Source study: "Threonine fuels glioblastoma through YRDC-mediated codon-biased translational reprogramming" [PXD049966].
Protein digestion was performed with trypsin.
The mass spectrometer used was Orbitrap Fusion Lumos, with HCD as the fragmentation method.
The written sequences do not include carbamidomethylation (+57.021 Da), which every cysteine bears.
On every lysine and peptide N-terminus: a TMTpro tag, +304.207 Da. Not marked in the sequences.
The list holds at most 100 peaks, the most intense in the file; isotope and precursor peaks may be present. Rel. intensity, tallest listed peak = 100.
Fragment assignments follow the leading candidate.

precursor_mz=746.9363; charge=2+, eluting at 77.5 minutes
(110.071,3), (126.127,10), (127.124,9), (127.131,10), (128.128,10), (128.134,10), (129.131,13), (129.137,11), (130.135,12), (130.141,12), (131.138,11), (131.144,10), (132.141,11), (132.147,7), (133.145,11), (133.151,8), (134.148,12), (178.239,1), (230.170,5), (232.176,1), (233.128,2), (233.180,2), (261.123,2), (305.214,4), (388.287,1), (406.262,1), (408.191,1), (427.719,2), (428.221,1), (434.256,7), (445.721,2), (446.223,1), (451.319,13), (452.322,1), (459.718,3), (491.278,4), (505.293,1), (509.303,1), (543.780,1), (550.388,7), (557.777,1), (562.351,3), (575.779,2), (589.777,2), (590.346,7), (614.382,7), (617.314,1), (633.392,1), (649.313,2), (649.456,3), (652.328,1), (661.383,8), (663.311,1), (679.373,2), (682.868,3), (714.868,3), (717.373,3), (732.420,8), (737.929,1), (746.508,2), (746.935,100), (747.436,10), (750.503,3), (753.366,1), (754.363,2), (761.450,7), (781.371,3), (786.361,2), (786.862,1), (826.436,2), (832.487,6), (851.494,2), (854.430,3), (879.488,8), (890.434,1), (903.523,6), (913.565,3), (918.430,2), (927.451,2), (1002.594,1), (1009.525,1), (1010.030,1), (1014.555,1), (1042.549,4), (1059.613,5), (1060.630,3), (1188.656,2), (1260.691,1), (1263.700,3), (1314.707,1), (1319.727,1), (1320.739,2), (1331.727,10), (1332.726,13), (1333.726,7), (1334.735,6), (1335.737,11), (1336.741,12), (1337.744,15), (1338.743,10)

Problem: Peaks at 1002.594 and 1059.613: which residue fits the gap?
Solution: The spacing comes out at 57.019. That corresponds to glycine (G), residue mass 57.021.

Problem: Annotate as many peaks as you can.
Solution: 451.319 y1, 614.382 y2, 761.450 y3, 832.487 y4, 903.523 y5, 1002.594 y6, 1059.613 y7, 434.256 b1, 491.278 b2, 590.346 b3, 661.383 b4, 732.420 b5, 879.488 b6, 1042.549 b7, 406.262 a1, 562.351 a3, 633.392 a4, 851.494 a6, 1014.555 a7, 737.929 precursor-H2O++, 746.935 precursor++, 305.214 tag ion, 126.127 tag reporter, 127.124 tag reporter, 127.131 tag reporter, 128.128 tag reporter, 128.134 tag reporter, 129.131 tag reporter, 129.137 tag reporter, 130.135 tag reporter, 130.141 tag reporter, 131.138 tag reporter, 131.144 tag reporter, 132.141 tag reporter, 132.147 tag reporter, 133.145 tag reporter, 133.151 tag reporter, 134.148 tag reporter, 452.322 y1 iso1, 747.436 precursor++ iso1

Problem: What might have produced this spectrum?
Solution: EGVAAFYK (confidence 0.99)
Probable second peptide in the scan: EAM(+15.99)EHPYFYTVVK (3+), giving 505.293 b2, 550.388 y2, 649.456 y3, 652.328 b3, 750.503 y4, 781.371 b4, 913.565 y5, 918.430 b5, 1060.630 y6